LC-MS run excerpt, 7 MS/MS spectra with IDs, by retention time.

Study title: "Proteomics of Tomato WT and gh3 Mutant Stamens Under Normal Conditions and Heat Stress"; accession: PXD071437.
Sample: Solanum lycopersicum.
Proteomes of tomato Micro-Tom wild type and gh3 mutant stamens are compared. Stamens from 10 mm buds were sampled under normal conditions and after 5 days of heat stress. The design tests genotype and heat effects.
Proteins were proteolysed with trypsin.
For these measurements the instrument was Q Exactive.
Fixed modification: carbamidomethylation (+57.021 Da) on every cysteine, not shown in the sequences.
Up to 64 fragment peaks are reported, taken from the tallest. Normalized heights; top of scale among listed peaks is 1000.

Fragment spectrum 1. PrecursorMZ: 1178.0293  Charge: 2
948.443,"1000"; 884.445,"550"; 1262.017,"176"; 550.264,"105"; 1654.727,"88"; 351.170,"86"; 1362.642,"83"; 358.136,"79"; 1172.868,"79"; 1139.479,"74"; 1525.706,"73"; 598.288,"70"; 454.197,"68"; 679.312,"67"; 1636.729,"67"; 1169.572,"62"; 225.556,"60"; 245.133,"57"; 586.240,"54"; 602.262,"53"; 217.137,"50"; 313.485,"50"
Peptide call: MLNDGAVEYEDGIPATEAQM(ox)GK
Estimated probability: 0.90
Peak identities:
| m/z | ion |
|---|---|
| 948.443 | y(9) |
| 884.445 | y(9)-CH4SO |
| 550.264 | y(5) |
| 1654.727 | y(15) |
| 351.170 | y(3) |
| 1362.642 | y(13) |
| 358.136 | internal NDGA |
| 1525.706 | y(14) |
| 598.288 | internal PATEAQ |
| 679.312 | y(6) |
| 1636.729 | y(15)-H2O |
| 245.133 | b(2) |
| 602.262 | b(6) |
| 217.137 | a(2) |

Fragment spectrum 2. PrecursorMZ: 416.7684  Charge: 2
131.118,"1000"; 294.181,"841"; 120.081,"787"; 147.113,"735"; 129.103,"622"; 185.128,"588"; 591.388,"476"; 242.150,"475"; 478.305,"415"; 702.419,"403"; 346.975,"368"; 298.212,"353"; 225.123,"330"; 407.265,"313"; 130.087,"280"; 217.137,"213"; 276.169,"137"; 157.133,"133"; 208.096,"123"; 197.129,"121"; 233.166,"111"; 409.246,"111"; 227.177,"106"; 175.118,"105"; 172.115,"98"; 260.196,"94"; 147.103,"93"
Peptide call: LQIALFK
Estimated probability: 0.99
Peak identities:
| m/z | ion |
|---|---|
| 294.181 | y(2) |
| 120.081 | immonium F |
| 147.113 | y(1) |
| 129.103 | y(1)-H2O |
| 185.128 | internal IA |
| 591.388 | y(5) |
| 242.150 | b(2) |
| 478.305 | y(4) |
| 702.419 | y(6)-NH3 |
| 298.212 | internal IAL |
| 225.123 | b(2)-NH3 |
| 407.265 | y(3) |
| 130.087 | y(1)-NH3 |
| 276.169 | y(2)-H2O |
| 157.133 | internal IA-CO |
| 409.246 | b(4)-NH3 |

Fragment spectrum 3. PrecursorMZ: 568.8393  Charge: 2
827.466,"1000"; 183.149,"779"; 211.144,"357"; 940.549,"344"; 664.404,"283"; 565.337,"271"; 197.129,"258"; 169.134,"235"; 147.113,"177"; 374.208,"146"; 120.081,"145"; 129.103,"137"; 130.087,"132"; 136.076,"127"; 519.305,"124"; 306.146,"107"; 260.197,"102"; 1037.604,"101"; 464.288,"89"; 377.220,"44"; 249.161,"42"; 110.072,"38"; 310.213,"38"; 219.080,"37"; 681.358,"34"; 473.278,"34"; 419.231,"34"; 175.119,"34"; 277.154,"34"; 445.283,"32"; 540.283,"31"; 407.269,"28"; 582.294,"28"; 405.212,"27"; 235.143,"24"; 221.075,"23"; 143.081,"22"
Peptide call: VPIYVTGFIK
Estimated probability: 0.99
Peak identities:
| m/z | ion |
|---|---|
| 827.466 | y(7) |
| 183.149 | internal PI-CO |
| 211.144 | internal PI |
| 940.549 | y(8) |
| 664.404 | y(6) |
| 565.337 | y(5) |
| 197.129 | b(2) |
| 169.134 | a(2) |
| 147.113 | y(1) |
| 374.208 | internal PIY |
| 120.081 | immonium F |
| 129.103 | y(1)-H2O |
| 130.087 | y(1)-NH3 |
| 136.076 | immonium Y |
| 519.305 | y(9)++ |
| 306.146 | internal TGF |
| 260.197 | y(2) |
| 1037.604 | y(9) |
| 464.288 | y(4) |
| 249.161 | internal IY-CO |
| 310.213 | b(3) |
| 473.278 | b(4) |
| 419.231 | internal TGFI |
| 277.154 | internal IY |
| 445.283 | a(4) |
| 407.269 | y(3) |
| 405.212 | internal VTGF |

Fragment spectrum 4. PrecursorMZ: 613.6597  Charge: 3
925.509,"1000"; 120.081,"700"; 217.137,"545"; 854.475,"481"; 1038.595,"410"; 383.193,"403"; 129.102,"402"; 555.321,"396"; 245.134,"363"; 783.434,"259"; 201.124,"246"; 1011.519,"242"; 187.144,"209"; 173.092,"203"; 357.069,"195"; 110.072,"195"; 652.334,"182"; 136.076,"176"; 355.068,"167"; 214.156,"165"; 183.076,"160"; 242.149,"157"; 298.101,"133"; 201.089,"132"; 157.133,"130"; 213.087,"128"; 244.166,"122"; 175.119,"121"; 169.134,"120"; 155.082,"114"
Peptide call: EADIQLMLAAEVHLGTK
Estimated probability: 0.90
Peak identities:
| m/z | ion |
|---|---|
| 925.509 | y(9) |
| 217.137 | internal LM-CO |
| 854.475 | y(8) |
| 1038.595 | y(10) |
| 129.102 | y(1)-H2O |
| 555.321 | y(5) |
| 245.134 | internal LM |
| 783.434 | y(7) |
| 201.124 | y(4)-NH3++ |
| 173.092 | a(2) |
| 110.072 | immonium H |
| 652.334 | b(6)-H2O |
| 214.156 | internal IQ-CO |
| 183.076 | b(2)-H2O |
| 242.149 | internal IQ |
| 298.101 | b(3)-H2O |
| 201.089 | b(2) |

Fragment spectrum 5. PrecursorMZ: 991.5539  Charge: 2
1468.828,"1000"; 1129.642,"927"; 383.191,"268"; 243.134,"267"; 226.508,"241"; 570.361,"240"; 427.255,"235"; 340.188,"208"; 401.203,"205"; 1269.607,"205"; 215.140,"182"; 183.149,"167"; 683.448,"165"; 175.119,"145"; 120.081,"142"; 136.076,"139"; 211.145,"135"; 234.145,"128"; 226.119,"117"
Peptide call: IEGTLPLEPWYIGGPVIK
Estimated probability: 0.90
Peak identities:
| m/z | ion |
|---|---|
| 1468.828 | y(13) |
| 1129.642 | y(10) |
| 383.191 | b(4)-H2O |
| 243.134 | b(2) |
| 570.361 | y(6) |
| 340.188 | internal PLE |
| 401.203 | b(4) |
| 215.140 | a(2) |
| 183.149 | internal LP-CO |
| 683.448 | y(7) |
| 136.076 | immonium Y |
| 211.145 | internal LP |

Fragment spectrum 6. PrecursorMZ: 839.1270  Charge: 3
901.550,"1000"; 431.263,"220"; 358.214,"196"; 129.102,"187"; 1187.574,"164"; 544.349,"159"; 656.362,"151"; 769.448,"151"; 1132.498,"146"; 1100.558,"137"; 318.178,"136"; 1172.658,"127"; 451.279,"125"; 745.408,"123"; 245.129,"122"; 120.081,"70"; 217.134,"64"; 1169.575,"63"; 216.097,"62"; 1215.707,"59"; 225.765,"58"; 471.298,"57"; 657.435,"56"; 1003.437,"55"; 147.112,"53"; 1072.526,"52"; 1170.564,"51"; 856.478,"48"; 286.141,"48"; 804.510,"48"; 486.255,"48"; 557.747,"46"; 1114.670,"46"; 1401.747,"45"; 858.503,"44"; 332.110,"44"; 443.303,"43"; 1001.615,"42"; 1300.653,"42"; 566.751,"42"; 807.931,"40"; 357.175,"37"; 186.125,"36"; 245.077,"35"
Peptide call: KELDGLLSDESLTNVPFLILGNK
Estimated probability: 0.99
Peak identities:
| m/z | ion |
|---|---|
| 901.550 | y(8) |
| 431.263 | y(4) |
| 358.214 | internal PFL |
| 129.102 | y(1)-H2O |
| 1187.574 | b(11) |
| 544.349 | y(5) |
| 656.362 | b(6) |
| 769.448 | b(7) |
| 1100.558 | b(10) |
| 318.178 | y(3) |
| 451.279 | y(8)++ |
| 245.129 | internal PF |
| 120.081 | immonium F |
| 217.134 | internal PF-CO |
| 1169.575 | b(11)-H2O |
| 216.097 | internal TN |
| 1215.707 | y(11) |
| 471.298 | internal PFLI |
| 657.435 | y(6) |
| 147.112 | y(1) |
| 1170.564 | b(11)-NH3 |
| 856.478 | b(8) |
| 286.141 | internal LDG |
| 804.510 | y(7) |
| 486.255 | b(4) |
| 1114.670 | y(10) |
| 332.110 | internal SDE |
| 1300.653 | b(12) |
| 807.931 | b(15)++ |
| 245.077 | internal DE |

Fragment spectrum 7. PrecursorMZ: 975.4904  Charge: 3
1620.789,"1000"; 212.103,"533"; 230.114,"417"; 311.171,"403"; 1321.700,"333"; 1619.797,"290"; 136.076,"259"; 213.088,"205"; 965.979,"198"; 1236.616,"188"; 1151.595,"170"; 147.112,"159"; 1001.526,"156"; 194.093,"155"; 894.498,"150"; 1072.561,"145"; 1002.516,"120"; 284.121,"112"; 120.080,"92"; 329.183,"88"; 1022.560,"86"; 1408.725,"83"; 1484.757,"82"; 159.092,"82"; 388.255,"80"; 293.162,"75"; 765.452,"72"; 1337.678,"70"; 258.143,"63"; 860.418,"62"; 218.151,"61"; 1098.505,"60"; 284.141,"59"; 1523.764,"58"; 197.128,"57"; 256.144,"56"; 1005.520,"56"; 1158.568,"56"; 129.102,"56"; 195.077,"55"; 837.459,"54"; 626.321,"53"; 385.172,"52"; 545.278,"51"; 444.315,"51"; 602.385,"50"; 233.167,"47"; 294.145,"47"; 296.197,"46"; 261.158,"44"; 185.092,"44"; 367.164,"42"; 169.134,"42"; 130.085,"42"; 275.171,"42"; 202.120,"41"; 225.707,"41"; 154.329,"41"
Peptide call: IFSNPVVAAEEPWYGIEQEYTLLQK
Estimated probability: 0.90
Peak identities:
| m/z | ion |
|---|---|
| 311.171 | internal NPV |
| 1321.700 | y(11) |
| 136.076 | immonium Y |
| 1236.616 | b(12)-H2O |
| 1151.595 | y(9) |
| 147.112 | y(1) |
| 894.498 | y(7) |
| 120.080 | immonium F |
| 1022.560 | y(8) |
| 1484.757 | y(12) |
| 159.092 | immonium W |
| 388.255 | y(3) |
| 765.452 | y(6) |
| 258.143 | y(2)-NH3 |
| 1005.520 | y(8)-NH3 |
| 129.102 | y(1)-H2O |
| 602.385 | y(5) |
| 233.167 | a(2) |
| 296.197 | internal PVV |
| 261.158 | b(2) |
| 130.085 | y(1)-NH3 |
| 275.171 | y(2) |